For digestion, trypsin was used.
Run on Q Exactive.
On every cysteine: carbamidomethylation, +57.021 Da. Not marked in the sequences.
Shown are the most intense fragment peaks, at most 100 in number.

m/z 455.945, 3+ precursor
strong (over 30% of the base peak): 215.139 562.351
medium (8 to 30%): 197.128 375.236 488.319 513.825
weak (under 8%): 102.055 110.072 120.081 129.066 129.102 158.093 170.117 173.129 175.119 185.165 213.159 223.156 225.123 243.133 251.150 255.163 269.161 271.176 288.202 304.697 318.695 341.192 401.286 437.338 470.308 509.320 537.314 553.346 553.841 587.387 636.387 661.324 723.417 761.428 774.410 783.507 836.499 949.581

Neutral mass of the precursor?
Mass (neutral) 1364.813 Da, computed as (m/z − 1.00728) × 3.

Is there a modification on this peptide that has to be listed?
No, there is none to report.

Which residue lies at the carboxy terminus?
Arginine (R).

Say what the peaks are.
102.06  a1
158.09  y1-NH3
175.12  y1
197.13  int PV
215.14  a2
225.12  b2-H2O
243.13  b2
271.18  y2-NH3
288.20  y2
341.19  int PSR
375.24  y10^3
401.29  y3
470.31  y8^2
488.32  y4
513.83  y9^2
537.31  int PSRPV
553.35  y10-H2O^2
553.84  y10-NH3^2
562.35  y10^2
587.39  y5
761.43  b7-H2O
783.51  y7

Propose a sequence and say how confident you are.
1) EIPSRPVVSLLR - confident